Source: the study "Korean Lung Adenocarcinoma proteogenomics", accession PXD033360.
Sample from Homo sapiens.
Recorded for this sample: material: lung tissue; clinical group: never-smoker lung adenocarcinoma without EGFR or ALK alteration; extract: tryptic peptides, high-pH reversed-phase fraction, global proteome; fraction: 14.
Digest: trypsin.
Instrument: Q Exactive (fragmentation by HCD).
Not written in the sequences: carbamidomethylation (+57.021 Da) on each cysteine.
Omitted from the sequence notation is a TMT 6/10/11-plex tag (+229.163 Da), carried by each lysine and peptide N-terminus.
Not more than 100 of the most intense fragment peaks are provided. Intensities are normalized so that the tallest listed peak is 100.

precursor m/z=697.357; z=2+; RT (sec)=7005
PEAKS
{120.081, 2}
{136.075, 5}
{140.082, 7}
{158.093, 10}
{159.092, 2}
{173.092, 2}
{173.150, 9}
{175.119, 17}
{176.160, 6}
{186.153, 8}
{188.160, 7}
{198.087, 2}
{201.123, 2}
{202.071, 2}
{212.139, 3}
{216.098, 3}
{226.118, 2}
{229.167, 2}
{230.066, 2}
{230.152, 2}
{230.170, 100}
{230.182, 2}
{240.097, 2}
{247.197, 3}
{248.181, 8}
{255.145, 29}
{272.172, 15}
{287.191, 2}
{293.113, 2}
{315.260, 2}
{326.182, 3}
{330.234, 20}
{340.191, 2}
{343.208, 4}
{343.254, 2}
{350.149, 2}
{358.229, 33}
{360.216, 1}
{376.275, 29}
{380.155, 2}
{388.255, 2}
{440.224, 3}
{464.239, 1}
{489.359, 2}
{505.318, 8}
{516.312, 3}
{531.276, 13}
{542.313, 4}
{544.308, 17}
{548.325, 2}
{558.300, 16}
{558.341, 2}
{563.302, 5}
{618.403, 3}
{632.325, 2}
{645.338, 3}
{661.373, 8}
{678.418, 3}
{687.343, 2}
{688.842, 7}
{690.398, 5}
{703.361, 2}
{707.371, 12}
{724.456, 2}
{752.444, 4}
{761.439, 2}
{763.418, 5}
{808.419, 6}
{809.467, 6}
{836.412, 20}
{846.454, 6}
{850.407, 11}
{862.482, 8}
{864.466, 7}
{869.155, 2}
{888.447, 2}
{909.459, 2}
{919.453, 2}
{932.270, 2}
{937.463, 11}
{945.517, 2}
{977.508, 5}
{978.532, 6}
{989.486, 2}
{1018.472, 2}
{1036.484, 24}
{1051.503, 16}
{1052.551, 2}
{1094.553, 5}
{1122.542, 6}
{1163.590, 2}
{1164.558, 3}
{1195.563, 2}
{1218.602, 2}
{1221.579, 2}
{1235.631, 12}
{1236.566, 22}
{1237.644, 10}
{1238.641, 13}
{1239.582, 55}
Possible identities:
- QWYETNAPR 0.99
PTMs: only the fixed ones
Molecular formula: C60[13C]4H93N16[15N]O18
Monoisotopic mass: 1392.6989 Da
Matched intensity: 52%
Bond coverage: 8 of 8
Protein: Keratin, type I cytoskeletal 20 (KRT20, P35900)
Protein positions: 104-112
Organism: Homo sapiens
Precursor neutral mass: 1392.699 Da
Order not shown by the fragments: none
Peak identities:
- 136.075: Y immonium
- 158.093: y1-NH3
- 159.092: W immonium
- 175.119: y1
- 230.170: tag ion
- 255.145: y2-NH3
- 272.172: y2
- 326.182: y3-NH3
- 330.234: a1
- 343.208: y3
- 358.229: b1
- 440.224: y4-NH3
- 516.312: a2
- 544.308: b2
- 558.300: y5
- 687.343: y6
- 688.842: precursor-NH3++
- 707.371: b3
- 808.419: a4
- 836.412: b4
- 850.407: y7
- 919.453: b5-H2O
- 937.463: b5
- 1018.472: y8-H2O
- 1036.484: y8
- 1051.503: b6
- 1094.553: a7
- 1122.542: b7